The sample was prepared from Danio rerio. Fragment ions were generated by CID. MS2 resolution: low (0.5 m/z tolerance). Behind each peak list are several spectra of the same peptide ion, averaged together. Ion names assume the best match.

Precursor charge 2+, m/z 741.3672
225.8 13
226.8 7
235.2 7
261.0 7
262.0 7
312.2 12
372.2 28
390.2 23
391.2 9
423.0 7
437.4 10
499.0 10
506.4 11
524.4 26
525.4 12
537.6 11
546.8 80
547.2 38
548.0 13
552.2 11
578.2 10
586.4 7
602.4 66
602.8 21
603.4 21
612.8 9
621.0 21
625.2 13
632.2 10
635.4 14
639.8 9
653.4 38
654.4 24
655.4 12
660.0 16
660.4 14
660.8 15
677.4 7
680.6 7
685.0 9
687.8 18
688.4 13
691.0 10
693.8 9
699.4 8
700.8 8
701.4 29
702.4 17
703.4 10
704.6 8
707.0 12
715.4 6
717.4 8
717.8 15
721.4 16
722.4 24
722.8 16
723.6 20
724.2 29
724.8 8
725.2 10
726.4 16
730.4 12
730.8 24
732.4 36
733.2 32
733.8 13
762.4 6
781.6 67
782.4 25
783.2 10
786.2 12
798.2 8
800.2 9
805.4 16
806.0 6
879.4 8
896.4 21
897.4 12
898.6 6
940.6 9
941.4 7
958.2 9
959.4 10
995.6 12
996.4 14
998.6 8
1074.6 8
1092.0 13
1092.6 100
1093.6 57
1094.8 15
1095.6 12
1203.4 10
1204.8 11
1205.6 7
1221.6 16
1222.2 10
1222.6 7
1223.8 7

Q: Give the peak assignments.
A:
ion	m/z
y3	437.4
y4	524.4
y5	653.4
y6	781.6
y7	896.4
y8	995.6
y9	1092.6
y9^2	546.8
y10	1221.6
y11^2	660.0
b3	390.2
b5	586.4
b6	701.4
y5-H2O	635.4
y9-H2O	1074.6
y10-H2O^2	602.4
b3-H2O	372.2
b8-H2O	940.6
prec-H2O^2	732.4
b3+i	391.2
y4+i	525.4
b6+i	702.4
y6+i	782.4
y7+i	897.4
y9+i	1093.6

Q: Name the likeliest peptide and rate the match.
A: {"YPEPVDKESYVR": 0.99}

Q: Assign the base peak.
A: At m/z 1092.6 the ion is y9, which denotes the last 9 residues (PVDKESYVR), charge 1+.

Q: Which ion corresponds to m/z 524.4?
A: The peak at m/z 524.4 is the ion y4, which here means the last 4 residues (SYVR), charge 1+.

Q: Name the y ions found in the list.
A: y3, y4, y5, y6, y7, y8, y9, y10 and y11.